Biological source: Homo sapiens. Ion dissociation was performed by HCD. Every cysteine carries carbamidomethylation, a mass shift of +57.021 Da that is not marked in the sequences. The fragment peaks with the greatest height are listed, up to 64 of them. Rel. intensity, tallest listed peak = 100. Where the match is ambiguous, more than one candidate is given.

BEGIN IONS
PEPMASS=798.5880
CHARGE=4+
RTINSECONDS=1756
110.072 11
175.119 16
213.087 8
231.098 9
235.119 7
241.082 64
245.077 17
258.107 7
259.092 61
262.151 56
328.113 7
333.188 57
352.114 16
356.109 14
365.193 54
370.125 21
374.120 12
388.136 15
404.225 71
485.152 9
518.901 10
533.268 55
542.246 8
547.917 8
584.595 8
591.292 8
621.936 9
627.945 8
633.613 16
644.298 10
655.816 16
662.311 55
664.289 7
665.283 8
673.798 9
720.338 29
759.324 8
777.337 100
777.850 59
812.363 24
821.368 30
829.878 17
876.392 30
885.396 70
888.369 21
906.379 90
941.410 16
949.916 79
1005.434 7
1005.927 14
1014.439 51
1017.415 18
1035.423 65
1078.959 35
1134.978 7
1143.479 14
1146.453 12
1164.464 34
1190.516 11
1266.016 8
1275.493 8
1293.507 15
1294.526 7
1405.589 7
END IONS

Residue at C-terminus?
Arginine, R.

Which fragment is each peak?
{"175.119": "y1+ +R", "262.151": "y2+ +S", "333.188": "y3+ +A", "404.225": "y4+ +A", "533.268": "y5+ +E", "662.311": "y6+ +E", "777.337": "y7+ +D", "906.379": "y8+ +E", "1035.423": "y9+ +E", "1164.464": "y10+ +E", "1293.507": "y11+ +E", "365.193": "b3+ +VQH", "591.292": "b12++", "655.816": "b13++ +E", "720.338": "b14++ +E", "777.850": "b15++ +D", "518.901": "b15+++", "821.368": "b16++ +S", "547.917": "b16+++", "885.396": "b17++ +Q", "949.916": "b18++ +E", "633.613": "b18+++", "1014.439": "b19++ +E", "1078.959": "b20++ +E", "1143.479": "b21++ +E", "644.298": "y6-H2O+", "759.324": "y7-H2O+", "888.369": "y8-H2O+", "1017.415": "y9-H2O+", "1146.453": "y10-H2O+", "1275.493": "y11-H2O+", "812.363": "b16-H2O++", "876.392": "b17-H2O++", "941.410": "b18-NH3++", "1005.434": "b19-H2O++", "1005.927": "b19-NH3++", "231.098": "int(EE-CO)", "235.119": "int(HP)", "241.082": "int(EE-H2O)", "245.077": "int(ED)", "258.107": "int(QE)", "259.092": "int(EE)", "356.109": "int(EED-H2O)", "370.125": "int(EEE-H2O)", "374.120": "int(EED)", "388.136": "int(EEE)", "110.072": "imm H"}

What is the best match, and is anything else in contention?
1) VQHPTGAGPHAQEEDSQEEEEEDEEAASR, 0.99

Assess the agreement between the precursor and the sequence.
The computed m/z is 798.5872; the error is therefore +1.1 ppm.

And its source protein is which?
Transmembrane protein 51 (TMEM51, Q9NW97), residues 100 to 128.

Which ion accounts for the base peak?
Peak m/z 777.337 -> y7+: the last 7 residues (DEEAASR), charge 1+.

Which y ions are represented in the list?
y1, y2, y3, y4, y5, y6, y7, y8, y9, y10 and y11.